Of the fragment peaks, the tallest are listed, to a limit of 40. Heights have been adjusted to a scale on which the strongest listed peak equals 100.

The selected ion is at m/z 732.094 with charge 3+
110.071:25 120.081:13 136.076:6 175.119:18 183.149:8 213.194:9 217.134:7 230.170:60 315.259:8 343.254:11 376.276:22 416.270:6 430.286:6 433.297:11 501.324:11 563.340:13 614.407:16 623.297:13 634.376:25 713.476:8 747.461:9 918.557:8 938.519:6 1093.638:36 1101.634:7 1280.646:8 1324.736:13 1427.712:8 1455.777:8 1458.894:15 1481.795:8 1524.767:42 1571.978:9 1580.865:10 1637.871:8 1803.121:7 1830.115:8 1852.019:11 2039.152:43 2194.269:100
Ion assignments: 2194.269 is prec, 230.170 is cleaved tag, 1093.638 is y(7), 175.119 is y(1), 614.407 is b(4), 1458.894 is b(10), 623.297 is y(5), 343.254 is b(1), 1852.019 is y(15), 501.324 is b(3), 1580.865 is y(12), 1571.978 is b(11), 315.259 is a(1), 713.476 is b(5), 1481.795 is y(11), 1101.634 is b(9), 136.076 is imm Y, 430.286 is b(2)
Matches:
* [+229.1629]-LSAIVSSVDK[+229.1629]IPYGMR [very strong]
Mods: a TMT 6/10/11-plex tag on the N-terminus and a TMT 6/10/11-plex tag on K10; Molecular formula: C93[13C]8H170N22[15N]2O27S; Explained intensity: 54%; Cleavages seen: 9 of 15; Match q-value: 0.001; From protein: Ras GTPase-activating-like protein IQGAP1 (IQGAP1, P46940); Protein positions: 1146-1161; Neutral mass: 2193.260 Da; Order not fixed by the main ion series: S6-D9, P12-M15

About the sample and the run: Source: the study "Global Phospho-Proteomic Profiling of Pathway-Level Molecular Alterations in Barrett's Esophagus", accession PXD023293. The sample was obtained from Homo sapiens. Sample conditions: material: esophageal biopsy; multiplexed: Barrett's esophagus, paired adjacent normal and non-Barrett's control biopsies. The digesting enzyme was trypsin. MS used: Q Exactive HF-X. The software merged each recognised isotope cluster into one peak at charge 1.